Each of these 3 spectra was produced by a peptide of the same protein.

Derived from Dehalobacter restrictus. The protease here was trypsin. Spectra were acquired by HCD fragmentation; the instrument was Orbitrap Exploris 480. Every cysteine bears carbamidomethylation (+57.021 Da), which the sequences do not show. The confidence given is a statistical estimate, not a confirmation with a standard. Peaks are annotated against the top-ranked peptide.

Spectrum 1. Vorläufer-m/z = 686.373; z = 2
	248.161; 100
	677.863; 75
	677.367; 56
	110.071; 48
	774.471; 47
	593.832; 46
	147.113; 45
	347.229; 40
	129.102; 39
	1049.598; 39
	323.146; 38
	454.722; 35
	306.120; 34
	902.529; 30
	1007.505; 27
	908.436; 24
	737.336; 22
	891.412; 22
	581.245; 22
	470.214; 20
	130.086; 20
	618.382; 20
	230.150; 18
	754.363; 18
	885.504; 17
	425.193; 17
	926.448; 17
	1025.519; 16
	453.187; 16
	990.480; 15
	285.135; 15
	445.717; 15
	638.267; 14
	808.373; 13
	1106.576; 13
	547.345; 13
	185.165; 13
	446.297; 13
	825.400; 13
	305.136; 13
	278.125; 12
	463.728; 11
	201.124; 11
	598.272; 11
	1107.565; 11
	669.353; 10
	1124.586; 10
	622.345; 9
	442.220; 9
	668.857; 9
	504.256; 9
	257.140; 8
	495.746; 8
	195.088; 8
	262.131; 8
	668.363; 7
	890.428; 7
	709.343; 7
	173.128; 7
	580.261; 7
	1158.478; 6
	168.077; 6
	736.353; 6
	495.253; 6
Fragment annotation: [(147.11, "y1+"), (248.16, "y2+"), (347.23, "y3+"), (446.30, "y4+"), (547.35, "y5+"), (618.38, "y6+"), (774.47, "y8+"), (902.53, "y9+"), (1049.60, "y10+"), (593.83, "y11++"), (622.35, "y12++"), (323.15, "b3+"), (470.21, "b4+"), (598.27, "b5+"), (754.36, "b7+"), (825.40, "b8+"), (926.45, "b9+"), (463.73, "b9++"), (1025.52, "b10+"), (1124.59, "b11+"), (129.10, "y1-H2O+"), (130.09, "y1-NH3+"), (230.15, "y2-H2O+"), (885.50, "y9-NH3+"), (168.08, "b2-H2O+"), (305.14, "b3-H2O+"), (306.12, "b3-NH3+"), (453.19, "b4-NH3+"), (580.26, "b5-H2O+"), (581.25, "b5-NH3+"), (638.27, "b6-NH3+"), (736.35, "b7-H2O+"), (737.34, "b7-NH3+"), (808.37, "b8-NH3+"), (908.44, "b9-H2O+"), (454.72, "b9-H2O++"), (1007.51, "b10-H2O+"), (504.26, "b10-H2O++"), (1106.58, "b11-H2O+"), (1107.57, "b11-NH3+"), (442.22, "a4+"), (677.37, "prec-H2O++"), (677.86, "prec-NH3++"), (173.13, "internal TV-CO"), (195.09, "internal GH"), (201.12, "internal TV"), (257.14, "internal HF-CO"), (285.14, "internal HF"), (110.07, "imm. H")]
Proposed peptide: QGHFQGVATVVTK
How sure: confident, 99%

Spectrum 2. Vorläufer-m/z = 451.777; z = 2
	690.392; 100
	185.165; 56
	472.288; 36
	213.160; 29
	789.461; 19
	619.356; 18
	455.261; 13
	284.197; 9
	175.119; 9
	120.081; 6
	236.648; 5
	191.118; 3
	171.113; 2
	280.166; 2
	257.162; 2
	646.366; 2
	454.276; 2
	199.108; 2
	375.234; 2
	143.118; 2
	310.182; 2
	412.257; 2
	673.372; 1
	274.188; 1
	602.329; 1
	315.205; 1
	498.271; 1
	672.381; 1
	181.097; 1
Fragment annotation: [(175.12, "y1+"), (274.19, "y2+"), (375.23, "y3+"), (472.29, "y4+"), (236.65, "y4++"), (619.36, "y5+"), (310.18, "y5++"), (690.39, "y6+"), (789.46, "y7+"), (213.16, "b2+"), (284.20, "b3+"), (257.16, "y2-NH3+"), (454.28, "y4-H2O+"), (455.26, "y4-NH3+"), (602.33, "y5-NH3+"), (672.38, "y6-H2O+"), (673.37, "y6-NH3+"), (185.17, "a2+"), (143.12, "internal VA-CO"), (171.11, "internal VA"), (181.10, "internal PT-H2O"), (199.11, "internal PT"), (120.08, "imm. F")]
Proposed peptide: IVAFPTVR
How sure: confident, 99%

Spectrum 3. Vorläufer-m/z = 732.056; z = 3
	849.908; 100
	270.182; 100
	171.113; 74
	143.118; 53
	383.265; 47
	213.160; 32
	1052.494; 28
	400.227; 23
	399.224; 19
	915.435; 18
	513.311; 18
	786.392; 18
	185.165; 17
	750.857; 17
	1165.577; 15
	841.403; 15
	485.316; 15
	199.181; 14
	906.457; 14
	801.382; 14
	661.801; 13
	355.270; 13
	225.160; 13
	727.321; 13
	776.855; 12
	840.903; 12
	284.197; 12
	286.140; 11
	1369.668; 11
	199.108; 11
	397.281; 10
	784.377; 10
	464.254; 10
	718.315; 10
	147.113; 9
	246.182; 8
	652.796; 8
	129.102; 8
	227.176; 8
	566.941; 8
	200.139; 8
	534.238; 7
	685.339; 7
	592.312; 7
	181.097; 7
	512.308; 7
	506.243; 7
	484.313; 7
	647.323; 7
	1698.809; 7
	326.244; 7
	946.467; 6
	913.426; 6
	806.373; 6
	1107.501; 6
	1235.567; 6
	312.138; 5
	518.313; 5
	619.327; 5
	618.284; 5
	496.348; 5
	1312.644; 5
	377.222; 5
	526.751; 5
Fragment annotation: [(147.11, "y1+"), (246.18, "y2+"), (377.22, "y3+"), (464.25, "y4+"), (592.31, "y5+"), (786.39, "y7+"), (915.44, "y8+"), (1052.49, "y9+"), (526.75, "y9++"), (1165.58, "y10+"), (1312.64, "y11+"), (1369.67, "y12+"), (685.34, "y12++"), (750.86, "y13++"), (801.38, "y14++"), (1698.81, "y15+"), (849.91, "y15++"), (906.46, "y16++"), (171.11, "b2+"), (270.18, "b3+"), (383.27, "b4+"), (496.35, "b5+"), (129.10, "y1-H2O+"), (840.90, "y15-H2O++"), (841.40, "y15-NH3++"), (143.12, "a2+"), (355.27, "a4+"), (181.10, "internal PT-H2O"), (185.17, "internal VL-CO"), (199.11, "internal PT"), (199.18, "internal LI-CO"), (213.16, "internal VL"), (227.18, "internal LI"), (326.24, "internal VLI"), (534.24, "internal PTMGF"), (647.32, "internal PTMGFL")]
Proposed peptide: AVVLIPTMGFLHEGHQSMVK
How sure: confident, 99%

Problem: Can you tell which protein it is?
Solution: Pantothenate synthetase (panC, A0A857DFI1).

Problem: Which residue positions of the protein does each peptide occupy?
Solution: AVVLIPTMGFLHEGHQSMVK (23-42), QGHFQGVATVVTK (128-140), IVAFPTVR (176-183).

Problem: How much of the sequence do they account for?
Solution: The sequence coverage is 41 of 287 residues, equal to 14%.